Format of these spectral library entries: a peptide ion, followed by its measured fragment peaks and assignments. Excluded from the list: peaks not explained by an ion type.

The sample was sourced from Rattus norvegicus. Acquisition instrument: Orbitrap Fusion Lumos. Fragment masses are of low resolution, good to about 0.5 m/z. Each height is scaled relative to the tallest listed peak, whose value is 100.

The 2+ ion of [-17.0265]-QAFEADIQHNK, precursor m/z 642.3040
120.2 87 immonium F
129.1 100 y1-18
147.1 45 y1
155.0 26 a2
183.1 40 b2
261.2 57 y2
302.1 78 a3
320.1 49 y5^2+
330.1 40 b3
398.1 96 y3
413.3 39 y7^2+
459.1 37 b4
512.2 27 b5-18 or b9^2+
526.1 38 y4
639.3 34 y5
737.2 26 y6-17
754.3 55 y6
825.5 66 y7
826.3 25 y7 isotope
954.3 32 y8
Posterior probability: 99%